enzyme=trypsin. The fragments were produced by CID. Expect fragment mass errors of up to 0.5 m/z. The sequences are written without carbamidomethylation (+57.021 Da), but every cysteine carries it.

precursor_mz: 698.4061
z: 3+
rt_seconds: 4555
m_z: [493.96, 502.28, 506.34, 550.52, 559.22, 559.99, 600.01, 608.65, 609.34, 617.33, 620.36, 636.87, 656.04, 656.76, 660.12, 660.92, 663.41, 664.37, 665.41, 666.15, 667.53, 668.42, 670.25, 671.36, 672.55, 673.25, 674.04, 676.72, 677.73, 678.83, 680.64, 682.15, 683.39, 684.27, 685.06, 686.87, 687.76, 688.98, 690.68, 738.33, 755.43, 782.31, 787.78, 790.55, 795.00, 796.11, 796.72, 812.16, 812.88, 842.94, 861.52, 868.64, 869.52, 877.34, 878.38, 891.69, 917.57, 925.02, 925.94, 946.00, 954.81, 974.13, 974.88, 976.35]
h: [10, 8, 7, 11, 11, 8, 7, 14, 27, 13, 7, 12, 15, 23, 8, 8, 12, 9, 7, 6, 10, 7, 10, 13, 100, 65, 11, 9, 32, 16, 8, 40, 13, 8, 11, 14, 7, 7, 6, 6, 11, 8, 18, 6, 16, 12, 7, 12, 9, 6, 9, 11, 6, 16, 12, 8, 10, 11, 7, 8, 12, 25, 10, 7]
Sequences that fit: unidentified
Measured neutral mass: 2092.196 Da